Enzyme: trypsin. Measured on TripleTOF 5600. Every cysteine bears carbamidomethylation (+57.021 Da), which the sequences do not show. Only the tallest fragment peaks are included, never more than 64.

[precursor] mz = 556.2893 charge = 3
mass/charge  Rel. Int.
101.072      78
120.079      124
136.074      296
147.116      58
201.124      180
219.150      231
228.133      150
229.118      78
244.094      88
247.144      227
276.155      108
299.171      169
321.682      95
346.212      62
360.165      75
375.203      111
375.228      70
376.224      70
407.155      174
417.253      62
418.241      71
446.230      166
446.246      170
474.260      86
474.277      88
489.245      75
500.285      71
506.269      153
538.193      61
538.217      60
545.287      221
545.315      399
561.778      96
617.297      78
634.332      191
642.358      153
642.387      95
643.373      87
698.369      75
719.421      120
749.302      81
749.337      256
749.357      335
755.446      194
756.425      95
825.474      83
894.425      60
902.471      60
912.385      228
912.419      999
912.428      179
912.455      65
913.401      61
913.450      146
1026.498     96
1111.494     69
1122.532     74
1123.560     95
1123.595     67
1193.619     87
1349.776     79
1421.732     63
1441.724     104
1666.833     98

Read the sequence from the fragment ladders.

Precursor m/z 556.2893, charge 3+, neutral mass 1665.846 Da.

Here is the y series, read from the C-terminus and starting from water plus a proton (19.018):
y2 276.155: +257.137 = possibly E + K, or R + T
y3 375.228: +99.073 = V
y4 506.269: +131.041 = M
y5 634.332: +128.063 = Q
y6 749.357: +115.025 = D
y7 912.419: +163.062 = Y
From the final y ion to the full peptide (MH+): 754.43 = a gap, left open

From a start of one proton (1.007), the b ions read from the N-terminal end:
b2 247.144: +246.137 = possibly F + V
b3 346.212: +99.068 = V
b4 474.277: +128.065 = Q
b5 545.315: +71.038 = A
b6 642.358: +97.043 = P
b7 755.446: +113.088 = L/I

That gives [246.137 Da]VQAPLYDQMV[257.137 Da]; these steps do not settle the rest. L is written for L/I.

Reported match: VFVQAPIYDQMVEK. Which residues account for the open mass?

Gap 246.137 -> VF (246.137)
Gap 257.137 -> EK (257.138)
Whole peptide: calculated 1665.844 Da, measured 1665.846.

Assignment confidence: 99%
Fragment ions: y2 = 276.155, y3 = 375.228, y4 = 506.269, y5 = 634.332, y6 = 749.357, y7 = 912.419, y9 = 1122.532, y9^2+ = 561.778, b2 = 247.144, b3 = 346.212, b4 = 474.277, b5 = 545.315, b6 = 642.358, b7 = 755.446, y4-NH3 = 489.245, y5-NH3 = 617.297, a2 = 219.150, internal-VE-CO = 201.124, internal-VQ = 228.133, internal-VE = 229.118, internal-DQ = 244.094, internal-VQA = 299.171, internal-FVQ = 375.203, internal-YDQ = 407.155, immonium Q = 101.072, immonium F = 120.079, immonium Y = 136.074